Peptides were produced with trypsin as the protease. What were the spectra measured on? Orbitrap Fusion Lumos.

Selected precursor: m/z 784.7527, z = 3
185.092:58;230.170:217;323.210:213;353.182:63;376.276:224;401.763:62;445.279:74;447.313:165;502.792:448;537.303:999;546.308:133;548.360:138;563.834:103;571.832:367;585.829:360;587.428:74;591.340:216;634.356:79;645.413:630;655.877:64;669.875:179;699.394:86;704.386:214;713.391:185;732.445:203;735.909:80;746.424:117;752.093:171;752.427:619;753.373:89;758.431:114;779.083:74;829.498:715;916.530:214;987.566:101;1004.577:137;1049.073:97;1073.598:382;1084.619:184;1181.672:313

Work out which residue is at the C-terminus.
K, lysine.

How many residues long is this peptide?
It contains 16 residues.

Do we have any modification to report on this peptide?
Yes (a TMT 6/10/11-plex tag on the N-terminus, a TMT 6/10/11-plex tag on K1, phosphorylation on S6 and a TMT 6/10/11-plex tag on K16).

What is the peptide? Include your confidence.
[TMT6plex]-K[TMT6plex]SQSDS[Phospho]PPASPSPTAK[TMT6plex] (prob. 0.99)

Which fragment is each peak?
b6-H3PO4^2+ 537.303
y6 829.498
y4 645.413
b5^2+ 502.792
b6-H3PO4 1073.598
b7-H3PO4^2+ 585.829
y10 1181.672
y1 376.276
tag ion 230.170
y10^2+ 591.340
y7 916.530
y4^2+ 323.210
y5 732.445
b10-H3PO4^2+ 713.391
y9 1084.619
b9-H3PO4^2+ 669.875
precursor-H3PO4^3+ 752.093
y2 447.313
y3 548.360
b5 1004.577
y8 987.566
b10-H2O^2+ 753.373
b8-H3PO4^2+ 634.356
b4^2+ 445.279
b1 587.428
precursor-NH3^3+ 779.083
int. PPAS 353.182
b3^2+ 401.763
int. SP 185.092